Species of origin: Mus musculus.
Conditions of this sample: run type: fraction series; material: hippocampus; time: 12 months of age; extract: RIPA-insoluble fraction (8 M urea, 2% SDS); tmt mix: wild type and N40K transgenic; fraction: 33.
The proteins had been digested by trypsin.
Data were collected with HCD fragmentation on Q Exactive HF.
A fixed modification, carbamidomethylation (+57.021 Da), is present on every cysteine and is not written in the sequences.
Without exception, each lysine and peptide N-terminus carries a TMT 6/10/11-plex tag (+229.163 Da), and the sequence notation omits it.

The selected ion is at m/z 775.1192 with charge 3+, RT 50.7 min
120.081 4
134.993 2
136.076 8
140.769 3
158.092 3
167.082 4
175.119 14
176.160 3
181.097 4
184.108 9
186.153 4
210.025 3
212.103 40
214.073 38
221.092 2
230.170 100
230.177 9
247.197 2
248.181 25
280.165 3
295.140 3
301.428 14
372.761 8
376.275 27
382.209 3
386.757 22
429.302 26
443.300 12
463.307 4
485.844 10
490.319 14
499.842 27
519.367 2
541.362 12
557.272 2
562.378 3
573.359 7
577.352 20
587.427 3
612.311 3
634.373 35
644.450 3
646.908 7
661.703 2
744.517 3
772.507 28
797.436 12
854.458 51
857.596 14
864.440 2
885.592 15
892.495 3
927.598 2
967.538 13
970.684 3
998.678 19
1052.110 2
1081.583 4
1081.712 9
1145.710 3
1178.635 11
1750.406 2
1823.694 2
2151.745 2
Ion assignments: [(376.28, "y1 +K"), (490.32, "y2 +N"), (577.35, "y3 +S"), (634.37, "y4 +G"), (797.44, "y5 +Y"), (854.46, "y6 +G"), (967.54, "y7 +I"), (1081.58, "y8 +N"), (1178.64, "y9 +P"), (587.43, "b1 +K"), (644.45, "b2 +G"), (772.51, "b3 +Q"), (386.76, "b3^2"), (885.59, "b4 +I"), (443.30, "b4^2"), (998.68, "b5 +L"), (499.84, "b5^2"), (1145.71, "b6 +M(ox)"), (573.36, "b6^2"), (1081.71, "b6-CH4SO"), (744.52, "a3"), (857.60, "a4"), (970.68, "a5"), (184.11, "internal-PN-CO"), (212.10, "internal-PN"), (221.09, "internal-GY"), (382.21, "internal-PNIG"), (136.08, "Imm-Y"), (230.17, "intact tag")]
ID: KGQILM(ox)PNIGYGSNK
Confidence: very strong
Formula: C95[13C]12H178N23[15N]3O28S | Precursor mass error: +0.8 ppm | Share of listed intensity explained: 69% | From protein: Large ribosomal subunit protein eL32 (Rpl32, P62911) | Location: 50-64 | Specificity: one end was not made by the enzyme | Stretches of unproven order: none